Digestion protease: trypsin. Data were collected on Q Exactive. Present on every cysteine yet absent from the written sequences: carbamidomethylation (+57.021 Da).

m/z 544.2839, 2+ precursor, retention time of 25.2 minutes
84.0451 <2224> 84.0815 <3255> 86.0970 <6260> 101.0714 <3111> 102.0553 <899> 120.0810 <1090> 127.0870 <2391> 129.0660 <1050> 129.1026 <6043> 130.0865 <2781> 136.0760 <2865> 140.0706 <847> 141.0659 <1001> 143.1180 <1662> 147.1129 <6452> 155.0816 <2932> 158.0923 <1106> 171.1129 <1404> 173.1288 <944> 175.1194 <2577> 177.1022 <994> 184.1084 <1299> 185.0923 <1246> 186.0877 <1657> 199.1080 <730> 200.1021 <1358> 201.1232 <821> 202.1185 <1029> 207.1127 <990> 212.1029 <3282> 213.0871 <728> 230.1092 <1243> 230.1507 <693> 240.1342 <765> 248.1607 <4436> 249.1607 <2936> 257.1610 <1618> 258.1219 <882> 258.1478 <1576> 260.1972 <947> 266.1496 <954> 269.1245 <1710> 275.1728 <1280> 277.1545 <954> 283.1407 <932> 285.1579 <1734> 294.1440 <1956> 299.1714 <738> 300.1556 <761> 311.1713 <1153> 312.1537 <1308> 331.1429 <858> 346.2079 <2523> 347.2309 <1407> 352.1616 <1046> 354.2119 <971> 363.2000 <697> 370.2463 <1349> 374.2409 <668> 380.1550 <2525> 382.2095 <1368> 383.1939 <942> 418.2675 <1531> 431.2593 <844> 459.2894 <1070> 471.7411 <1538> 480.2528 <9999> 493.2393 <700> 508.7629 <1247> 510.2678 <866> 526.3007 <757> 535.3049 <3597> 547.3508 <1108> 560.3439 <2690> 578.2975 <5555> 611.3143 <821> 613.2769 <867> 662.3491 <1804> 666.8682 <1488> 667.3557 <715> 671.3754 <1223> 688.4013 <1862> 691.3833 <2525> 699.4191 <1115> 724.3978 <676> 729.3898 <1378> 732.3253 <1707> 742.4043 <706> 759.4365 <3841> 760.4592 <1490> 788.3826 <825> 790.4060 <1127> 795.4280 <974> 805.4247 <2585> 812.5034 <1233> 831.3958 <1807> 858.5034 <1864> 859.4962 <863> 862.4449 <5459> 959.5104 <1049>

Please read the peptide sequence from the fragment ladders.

The precursor m/z of 544.2839 at charge 2+ translates to a neutral mass of 1086.553 Da.

y-ion series, C-terminus onward, starting at 19.018 (water plus a proton):
y1 147.1129: +128.0951 = K
y2 248.1607: +101.0478 = T
y3 347.2309: +99.0702 = V
y4 418.2675: +71.0366 = A
y5 578.2975: +160.0300 = C(+57.02)
y6 691.3833: +113.0858 = L/I
y7 805.4247: +114.0414 = N
y8 862.4449: +57.0202 = G
Remaining mass between the last y ion and MH+: 225.12 = a gap consistent with P + Q

The b-ion series, read from the N-terminus, with a start of 1.007 (one proton):
b? 129.0660: +128.0587 = a gap consistent with Q, or A + G
b? 283.1407: +154.0747 = a gap consistent with G + P
b? 510.2678: +227.1271 = a gap consistent with A + R, or L/I + N, or Q + V

The complement of y 862.4449 lies 97.06 from b 129.0660: P

What the steps support is <gap 128.0587>PGNLCAVTK; they leave the rest open. L is written for L/I.

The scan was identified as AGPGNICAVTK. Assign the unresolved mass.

128.0587: AG, 128.059 by calculation
Whole peptide: calculated 1086.549 Da, measured 1086.553.

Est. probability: 99%
Assignments:
y9^2: 480.25
y1: 147.11
imm. L/I: 86.10
y1-H2O: 129.10
y5: 578.30
y8: 862.44
y2: 248.16
internal-GPG: 212.10
imm. K-NH3: 84.08
a2: 101.07
y1-NH3: 130.09
y7: 805.42
b5-NH3: 380.16
y6: 691.38
internal-GNI: 285.16
internal-PGN: 269.12
y9-NH3^2: 471.74
y4: 418.27
y3: 347.23
internal-PGNI: 382.21
y10^2: 508.76
b2: 129.07
b4: 283.14
internal-PGNICA: 613.28
b6: 510.27
internal-CAV: 331.14
b6-NH3: 493.24
y2-H2O: 230.15
Likely also present: ANLQAEVSTR, 2+, precursor 544.79. Ions: y1 175.12, b2 186.09, b3 299.17, y3 363.20, y6 662.35, y7 790.41